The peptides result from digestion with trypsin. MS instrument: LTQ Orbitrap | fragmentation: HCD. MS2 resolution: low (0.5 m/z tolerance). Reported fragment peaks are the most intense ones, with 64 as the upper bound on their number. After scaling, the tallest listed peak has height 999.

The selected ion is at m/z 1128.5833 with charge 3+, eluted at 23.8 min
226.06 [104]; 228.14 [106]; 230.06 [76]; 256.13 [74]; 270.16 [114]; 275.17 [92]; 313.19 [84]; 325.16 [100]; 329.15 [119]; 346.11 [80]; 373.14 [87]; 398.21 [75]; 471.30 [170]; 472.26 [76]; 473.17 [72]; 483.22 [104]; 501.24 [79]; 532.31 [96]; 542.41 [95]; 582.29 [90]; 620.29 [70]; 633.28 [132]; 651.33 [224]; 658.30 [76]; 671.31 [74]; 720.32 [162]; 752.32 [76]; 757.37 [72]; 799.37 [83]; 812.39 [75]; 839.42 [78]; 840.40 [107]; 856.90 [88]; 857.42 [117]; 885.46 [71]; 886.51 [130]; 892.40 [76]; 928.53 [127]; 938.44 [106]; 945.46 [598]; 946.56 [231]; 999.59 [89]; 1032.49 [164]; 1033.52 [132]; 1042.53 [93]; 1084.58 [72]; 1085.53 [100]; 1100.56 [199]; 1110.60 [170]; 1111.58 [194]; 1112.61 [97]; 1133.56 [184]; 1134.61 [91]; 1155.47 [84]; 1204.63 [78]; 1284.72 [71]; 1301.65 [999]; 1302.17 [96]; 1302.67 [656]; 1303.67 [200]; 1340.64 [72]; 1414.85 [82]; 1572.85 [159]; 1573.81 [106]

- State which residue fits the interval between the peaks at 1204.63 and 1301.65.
  The spacing comes out at 97.02. That corresponds to proline (P), residue mass 97.05.

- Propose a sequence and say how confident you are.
  ISDGKKQEGPATQVDSAVGTLPATSPQSTSVQAK [high]

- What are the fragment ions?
  346.11 y(3); 532.31 y(5); 633.28 y(6); 945.46 y(9); 1032.49 y(10); 1133.56 y(11); 1204.63 y(12); 1301.65 y(13); 1414.85 y(14); 1572.85 y(16); 373.14 b(4); 501.24 b(5); 757.37 b(7); 886.51 b(8); 1111.58 b(11); 1340.64 b(13); 671.31 b(13)^2+; 857.42 b(17)^2+; 1042.53 b(21)^2+; 329.15 y(3)-NH3; 928.53 y(9)-NH3; 1284.72 y(13)-NH3; 483.22 b(5)-H2O; 720.32 y(7) or b(14)^2+; 946.56 y(9) iso1; 1033.52 y(10) iso1; 1112.61 b(11) iso1; 1134.61 y(11) iso1; 1573.81 y(16) iso1